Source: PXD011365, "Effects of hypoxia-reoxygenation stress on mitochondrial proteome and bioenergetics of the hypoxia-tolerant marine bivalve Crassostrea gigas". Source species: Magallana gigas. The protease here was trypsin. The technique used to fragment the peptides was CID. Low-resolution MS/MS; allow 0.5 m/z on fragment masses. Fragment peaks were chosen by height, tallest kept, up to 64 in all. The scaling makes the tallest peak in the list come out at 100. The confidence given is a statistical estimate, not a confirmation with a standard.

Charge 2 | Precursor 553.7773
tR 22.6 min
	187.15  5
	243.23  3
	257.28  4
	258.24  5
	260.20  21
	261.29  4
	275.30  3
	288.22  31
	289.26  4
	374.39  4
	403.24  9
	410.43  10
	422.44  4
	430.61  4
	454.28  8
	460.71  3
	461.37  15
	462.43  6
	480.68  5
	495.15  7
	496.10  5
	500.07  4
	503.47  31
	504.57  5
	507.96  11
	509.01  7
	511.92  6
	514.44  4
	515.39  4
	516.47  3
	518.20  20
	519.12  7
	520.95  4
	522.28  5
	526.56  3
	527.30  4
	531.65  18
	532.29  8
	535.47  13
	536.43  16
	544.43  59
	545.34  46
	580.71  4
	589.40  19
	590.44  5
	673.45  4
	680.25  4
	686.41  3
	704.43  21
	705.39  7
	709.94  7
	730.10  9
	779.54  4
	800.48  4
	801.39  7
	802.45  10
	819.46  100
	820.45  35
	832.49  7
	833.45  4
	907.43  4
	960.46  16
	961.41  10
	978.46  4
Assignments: 275.30 y_2 +QK, 374.39 y_3 +V, 461.37 y_4 +S, 589.40 y_5 +K, 704.43 y_6 +D, 819.46 y_7 +D, 410.43 y_7 2+, 503.47 y_8 2+ +W, 288.22 b_2 +TW, 403.24 b_3 +D, 518.20 b_4 +D, 832.49 b_7 +KSV, 960.46 b_8 +Q, 257.28 y_2-H2O, 258.24 y_2-NH3, 686.41 y_6-H2O, 801.39 y_7-H2O, 802.45 y_7-NH3, 260.20 a_2, 544.43 precursor-H2O 2+, 462.43 y_4 13C, 519.12 b_4 13C, 590.44 y_5 13C, 820.45 y_7 13C, 833.45 b_7 13C, 961.41 b_8 13C
Possible peptides:
1. TWDDKSVQK, probability 99%
Modifications: none
Error: -0.3 ppm
Bonds covered: 8 of 8
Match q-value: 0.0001
Observed mass: 1105.540 Da
Order taken from the database: none